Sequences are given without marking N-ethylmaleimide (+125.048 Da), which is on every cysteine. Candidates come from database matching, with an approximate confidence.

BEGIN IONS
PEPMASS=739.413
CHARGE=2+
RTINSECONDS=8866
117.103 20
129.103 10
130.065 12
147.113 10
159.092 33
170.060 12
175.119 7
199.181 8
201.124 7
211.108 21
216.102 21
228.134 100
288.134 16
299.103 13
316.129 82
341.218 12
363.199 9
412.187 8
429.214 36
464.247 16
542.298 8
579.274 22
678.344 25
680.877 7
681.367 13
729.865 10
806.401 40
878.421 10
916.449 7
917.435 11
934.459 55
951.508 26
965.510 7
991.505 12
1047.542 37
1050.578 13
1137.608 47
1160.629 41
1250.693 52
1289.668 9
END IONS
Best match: VQLSVCVNHIIK
Certainty: fairly high, 90%
Elemental formula: C66H112N18O18S | Explained intensity: 34% | Cleavages seen: 5 of 11 | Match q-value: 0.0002 | Species: Drosophila melanogaster | Residues the ladder does not order: V1-Q2, C6-I11
Annotated peaks: 129.103: y1-H2O, 147.113: y1, 211.108: b2-NH3, 228.134: b2, 341.218: b3, 680.877: y11-H2O 2+, 681.367: y11-NH3 2+, 951.508: y7, 1050.578: y8, 1137.608: y9, 1250.693: y10
Looks chimeric with: WELLQQVDTSTR, charge 2, m/z 738.38; its peaks: 175.119: y1, 316.129: b2, 363.199: y3, 429.214: b3, 464.247: y4, 542.298: b4, 579.274: y5, 678.344: y6, 806.401: y7, 934.459: y8, 1047.542: y9, 1160.629: y10, 1289.668: y11

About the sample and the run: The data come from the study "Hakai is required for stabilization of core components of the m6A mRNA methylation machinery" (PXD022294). The biological material was derived from Drosophila melanogaster. Sample conditions: strain: S2R+; material: cells; genotype: control knockdown (lacZ dsRNA). The enzyme used for digestion was trypsin. The mass spectrometer used was Q Exactive Plus, with HCD as the fragmentation method.